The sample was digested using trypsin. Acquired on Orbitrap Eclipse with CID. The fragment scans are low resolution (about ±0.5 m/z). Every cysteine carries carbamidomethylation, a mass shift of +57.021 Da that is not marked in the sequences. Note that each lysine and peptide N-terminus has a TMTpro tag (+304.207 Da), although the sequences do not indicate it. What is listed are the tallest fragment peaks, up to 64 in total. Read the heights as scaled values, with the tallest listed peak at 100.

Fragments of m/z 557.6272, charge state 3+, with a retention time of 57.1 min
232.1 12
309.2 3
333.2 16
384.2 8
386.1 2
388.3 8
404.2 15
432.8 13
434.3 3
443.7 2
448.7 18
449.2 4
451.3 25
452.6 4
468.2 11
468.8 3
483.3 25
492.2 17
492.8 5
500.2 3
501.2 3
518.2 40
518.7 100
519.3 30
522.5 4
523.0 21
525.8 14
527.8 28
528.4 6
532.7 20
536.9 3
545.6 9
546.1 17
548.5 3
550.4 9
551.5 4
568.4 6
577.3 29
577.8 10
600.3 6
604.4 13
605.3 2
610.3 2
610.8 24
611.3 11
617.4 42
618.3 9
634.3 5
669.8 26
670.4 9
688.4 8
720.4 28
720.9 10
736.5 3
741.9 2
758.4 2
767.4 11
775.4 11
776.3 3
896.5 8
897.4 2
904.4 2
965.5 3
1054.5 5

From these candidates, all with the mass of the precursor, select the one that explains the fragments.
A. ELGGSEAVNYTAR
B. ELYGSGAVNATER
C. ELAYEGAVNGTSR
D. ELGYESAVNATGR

D
The counts of b and y ions that match are 2 for A, 4 for B, 2 for C and 16 for D.

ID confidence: confident
Interpreted peaks: 232.1 [y2 +GR], 333.2 [y3 +T], 404.2 [y4 +A], 518.2 [y5 +N], 617.4 [y6 +V], 309.2 [y6²⁺], 688.4 [y7 +A], 775.4 [y8 +S], 388.3 [y8²⁺], 904.4 [y9 +E], 452.6 [y9²⁺], 434.3 [b1 +E], 604.4 [b3 +LG], 767.4 [b4 +Y], 896.5 [b5 +E], 448.7 [b5²⁺], 492.2 [b6²⁺ +S], 1054.5 [b7 +A], 527.8 [b7²⁺], 577.3 [b8²⁺ +V], 634.3 [b9²⁺ +N], 669.8 [b10²⁺ +A], 720.4 [b11²⁺ +T], 386.1 [y4-H2O], 500.2 [y5-H2O], 501.2 [y5-NH3], 600.3 [y6-NH3], 443.7 [y9-H2O²⁺], 610.3 [y12-H2O²⁺], 965.5 [b6-H2O], 483.3 [b6-H2O²⁺], 518.7 [b7-H2O²⁺], 568.4 [b8-H2O²⁺], 605.3 [b3+i], 618.3 [y6+i], 776.3 [y8+i], 897.4 [b5+i]